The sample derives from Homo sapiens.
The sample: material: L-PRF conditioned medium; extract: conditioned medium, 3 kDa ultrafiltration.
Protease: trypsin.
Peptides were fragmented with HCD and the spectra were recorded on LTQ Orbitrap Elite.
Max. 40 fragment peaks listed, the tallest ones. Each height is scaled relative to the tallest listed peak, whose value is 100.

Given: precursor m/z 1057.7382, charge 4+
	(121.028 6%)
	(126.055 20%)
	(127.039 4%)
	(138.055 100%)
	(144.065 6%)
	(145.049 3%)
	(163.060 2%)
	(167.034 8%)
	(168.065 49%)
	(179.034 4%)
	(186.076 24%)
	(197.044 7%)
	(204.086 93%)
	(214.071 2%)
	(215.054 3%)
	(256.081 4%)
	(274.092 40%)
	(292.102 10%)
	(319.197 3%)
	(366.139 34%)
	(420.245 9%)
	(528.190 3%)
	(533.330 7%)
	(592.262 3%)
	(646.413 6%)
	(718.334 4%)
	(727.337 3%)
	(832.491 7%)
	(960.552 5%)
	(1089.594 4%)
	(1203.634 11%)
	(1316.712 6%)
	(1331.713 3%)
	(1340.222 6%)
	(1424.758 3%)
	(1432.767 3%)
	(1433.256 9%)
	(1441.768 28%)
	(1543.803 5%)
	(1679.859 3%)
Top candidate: no confident match
Measured neutral mass: 4226.924 Da